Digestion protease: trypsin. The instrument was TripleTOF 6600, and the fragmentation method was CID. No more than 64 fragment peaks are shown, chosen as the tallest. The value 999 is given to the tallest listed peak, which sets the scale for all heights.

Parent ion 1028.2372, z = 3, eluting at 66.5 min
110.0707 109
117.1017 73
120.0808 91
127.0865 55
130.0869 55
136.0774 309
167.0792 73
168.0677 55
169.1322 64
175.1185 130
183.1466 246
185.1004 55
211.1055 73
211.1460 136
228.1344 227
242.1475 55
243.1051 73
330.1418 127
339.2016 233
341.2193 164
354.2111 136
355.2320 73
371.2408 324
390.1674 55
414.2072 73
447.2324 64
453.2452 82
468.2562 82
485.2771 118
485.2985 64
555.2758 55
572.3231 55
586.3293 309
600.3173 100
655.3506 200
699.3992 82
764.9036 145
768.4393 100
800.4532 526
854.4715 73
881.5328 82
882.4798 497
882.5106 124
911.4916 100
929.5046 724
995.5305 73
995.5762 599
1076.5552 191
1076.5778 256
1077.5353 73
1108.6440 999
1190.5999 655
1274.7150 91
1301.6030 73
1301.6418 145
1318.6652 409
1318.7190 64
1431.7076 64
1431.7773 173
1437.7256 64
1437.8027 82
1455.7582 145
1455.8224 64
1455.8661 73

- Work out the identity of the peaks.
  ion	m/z
y1 +R	175.1185
y3 +PV	371.2408
y4 +N	485.2771
y5 +T	586.3293
y7 +TL	800.4532
y8 +E	929.5046
y9 +F	1076.5778
y10 +N	1190.5999
y11 +Q	1318.6652
y12 +L	1431.7773
y13++ +P	764.9036
b2 +VQ	228.1344
b3 +L	341.2193
b7	882.4798
b8 +I	995.5762
b9 +L	1108.6440
b12 +PSY	1455.8224
y3-NH3	354.2111
y4-NH3	468.2562
y8-H2O	911.4916
y11-NH3	1301.6418
b2-NH3	211.1055
b11-H2O	1274.7150
b12-H2O	1437.8027
b17-NH3++	995.5305
internal-QL	242.1475
internal-PLQ	339.2016
internal-QLL	355.2320
internal-PLQN	453.2452
Imm-H	110.0707
Imm-F	120.0808
Imm-Y	136.0774

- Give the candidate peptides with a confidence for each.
  VQLLQYHILPSYVPLQNFETLTNPVR
Probability: 99%

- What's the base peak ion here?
  What appears at m/z 1108.6440 is b9, namely the first 9 residues (VQLLQYHIL), charge 1+.

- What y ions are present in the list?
  y1, y3, y4, y5, y7, y8, y9, y10, y11, y12 and y13.